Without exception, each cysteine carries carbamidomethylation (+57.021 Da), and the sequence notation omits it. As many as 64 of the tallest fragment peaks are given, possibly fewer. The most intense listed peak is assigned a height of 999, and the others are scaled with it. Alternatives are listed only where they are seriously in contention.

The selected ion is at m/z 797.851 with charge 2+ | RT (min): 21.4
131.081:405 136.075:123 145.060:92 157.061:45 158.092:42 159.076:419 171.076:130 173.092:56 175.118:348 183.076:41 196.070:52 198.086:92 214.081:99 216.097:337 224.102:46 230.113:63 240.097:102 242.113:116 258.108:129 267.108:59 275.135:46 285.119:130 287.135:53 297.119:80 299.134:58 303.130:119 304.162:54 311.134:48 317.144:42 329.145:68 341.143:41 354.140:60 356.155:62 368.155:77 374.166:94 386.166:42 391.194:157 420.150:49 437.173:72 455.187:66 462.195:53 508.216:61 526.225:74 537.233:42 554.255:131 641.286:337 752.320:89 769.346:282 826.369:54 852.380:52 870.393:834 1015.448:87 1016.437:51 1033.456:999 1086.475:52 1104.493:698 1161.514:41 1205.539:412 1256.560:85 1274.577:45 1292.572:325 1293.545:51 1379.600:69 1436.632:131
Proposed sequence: SAGSSTAYTQSYSER
Certainty: firm, 99%
Share of listed intensity explained: 79%
Precursor neutral mass: 1593.687 Da
Labelled peaks: 131.081 = a2, 136.075 = imm Y, 145.060 = int GS, 158.092 = y1-NH3, 159.076 = b2, 173.092 = int TA, 175.118 = y1, 198.086 = b3-H2O, 216.097 = b3, 230.113 = int TQ, 275.135 = a4, 285.119 = b4-H2O, 287.135 = y2-NH3, 299.134 = int TQS-H2O, 303.130 = b4, 304.162 = y2, 317.144 = int TQS, 374.166 = y3-NH3, 391.194 = y3, 537.233 = y4-NH3, 554.255 = y4, 641.286 = y5, 752.320 = y6-NH3, 769.346 = y6, 852.380 = y7-H2O, 870.393 = y7, 1015.448 = y8-H2O, 1016.437 = y8-NH3, 1033.456 = y8, 1086.475 = y9-H2O, 1104.493 = y9, 1205.539 = y10, 1292.572 = y11, 1379.600 = y12, 1436.632 = y13

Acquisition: Recorded for this sample: run type: standard. Fragmentation was done with HCD. Material: synthetic peptides.